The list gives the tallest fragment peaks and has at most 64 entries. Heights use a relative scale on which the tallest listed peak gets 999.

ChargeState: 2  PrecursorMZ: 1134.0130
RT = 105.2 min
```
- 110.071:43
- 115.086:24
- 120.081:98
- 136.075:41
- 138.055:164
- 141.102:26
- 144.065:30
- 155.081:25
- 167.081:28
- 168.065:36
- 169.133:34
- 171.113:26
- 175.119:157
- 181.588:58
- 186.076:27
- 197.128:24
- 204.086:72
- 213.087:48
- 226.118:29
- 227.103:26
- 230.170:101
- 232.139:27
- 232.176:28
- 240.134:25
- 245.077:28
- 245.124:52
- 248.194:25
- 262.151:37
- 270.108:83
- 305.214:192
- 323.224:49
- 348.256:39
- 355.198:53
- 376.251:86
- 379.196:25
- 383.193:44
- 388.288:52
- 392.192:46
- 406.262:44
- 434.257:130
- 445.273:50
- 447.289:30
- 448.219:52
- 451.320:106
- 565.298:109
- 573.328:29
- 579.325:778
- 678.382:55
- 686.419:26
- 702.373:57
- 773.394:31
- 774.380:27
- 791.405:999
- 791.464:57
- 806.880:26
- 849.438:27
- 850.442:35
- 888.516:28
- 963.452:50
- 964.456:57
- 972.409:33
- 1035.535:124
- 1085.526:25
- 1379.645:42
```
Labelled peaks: y1 175.119; y2 262.151; y5 579.325; y7 791.405; y9 963.452; b1 376.251; y2-NH3 245.124; y3-NH3 392.192; y7-H2O 773.394; y7-NH3 774.380; b2-H3PO4 445.273; b3-H3PO4 573.328; b4-H3PO4 702.373; b5-H3PO4 849.438; a1 348.256; internal-GL 171.113; internal-DP 213.087; internal-ED 245.077; internal-GDP 270.108; internal-PDGL 383.193; imm F 120.081; intact tag 305.214; y9 isotope 964.456
Likeliest peptide: [TMTpro]-AS[Phospho]QEFLEDGDPDGLFSR
Confidence: 0.99
Chemical formula: C89[13C]7H145N22[15N]2O37P
Calculated mass: 2266.0116 Da
Precursor error: -0.1 ppm
Matched intensity: 60%
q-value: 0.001
Protein: Zinc finger CCCH-type antiviral protein 1 (Zc3hav1, Q3UPF5)
Residues: 323-339
Protein's organism: Mus musculus

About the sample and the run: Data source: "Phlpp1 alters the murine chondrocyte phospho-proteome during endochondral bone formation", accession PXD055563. The origin of the sample is Mus musculus. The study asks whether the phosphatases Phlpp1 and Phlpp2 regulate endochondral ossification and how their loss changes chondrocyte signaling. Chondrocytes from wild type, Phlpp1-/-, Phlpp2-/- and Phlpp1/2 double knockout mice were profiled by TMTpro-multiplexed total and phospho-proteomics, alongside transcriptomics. Sample conditions: material: chondrocytes; extract: phosphopeptide enriched (Fe-NTA); fraction: 05. The digestion used trypsin. MS used: Orbitrap Fusion Lumos.